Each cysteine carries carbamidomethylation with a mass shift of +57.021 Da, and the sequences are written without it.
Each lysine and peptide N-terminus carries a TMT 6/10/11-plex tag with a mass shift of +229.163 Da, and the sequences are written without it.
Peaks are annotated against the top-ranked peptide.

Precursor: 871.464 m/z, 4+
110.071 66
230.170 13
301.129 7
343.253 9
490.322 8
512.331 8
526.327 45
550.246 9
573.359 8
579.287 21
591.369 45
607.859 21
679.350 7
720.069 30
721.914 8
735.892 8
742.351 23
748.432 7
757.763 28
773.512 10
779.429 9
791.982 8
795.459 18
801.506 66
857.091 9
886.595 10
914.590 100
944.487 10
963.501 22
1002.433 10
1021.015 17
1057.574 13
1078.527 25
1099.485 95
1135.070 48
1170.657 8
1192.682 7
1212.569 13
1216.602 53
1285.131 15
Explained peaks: 579.29 -> y5, 742.35 -> y6, 1002.43 -> y8, 1099.49 -> y9, 550.25 -> y9^2+, 1212.57 -> y10, 963.50 -> y14^2+, 1021.02 -> y15^2+, 1078.53 -> y16^2+, 1135.07 -> y17^2+, 1216.60 -> y18^2+, 1285.13 -> y19^2+, 857.09 -> y19^3+, 343.25 -> b1, 490.32 -> b2, 591.37 -> b3, 801.51 -> b5, 914.59 -> b6, 526.33 -> b7^2+, 607.86 -> b8^2+, 721.91 -> b10^2+, 779.43 -> b11^2+, 720.07 -> b14^3+, 757.76 -> b15^3+, 1192.68 -> b16^2+, 795.46 -> b16^3+, 573.36 -> b3-H2O, 773.51 -> a5, 886.60 -> a6, 301.13 -> HY internal, 110.07 -> imm(H), 230.17 -> cleaved tag
Proposed sequence: IFTPLLHYLDDNKEIIPMEYPYGSR
Confidence: near certain
Molecular formula: C157[13C]8H250N34[15N]2O44S; Theoretical neutral mass: 3481.8361 Da; Explained intensity: 93%; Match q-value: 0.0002; Protein: Glucose-6-phosphate 1-dehydrogenase (CTHT_0057650, G0SCL4); Taxon: Chaetomium thermophilum; Neutral mass: 3481.827 Da

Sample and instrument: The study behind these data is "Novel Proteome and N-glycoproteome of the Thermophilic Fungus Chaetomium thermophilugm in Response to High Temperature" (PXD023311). Source organism: Thermochaetoides thermophila. The sample: strain: CGMCC 3.17990; material: mycelium; medium: CCM medium; time: 3 days growth; temperature: 30, 50 and 55 °C mixed in one TMT set; fraction: 15. The proteins underwent trypsin digestion. These are HCD spectra acquired on Q Exactive Plus.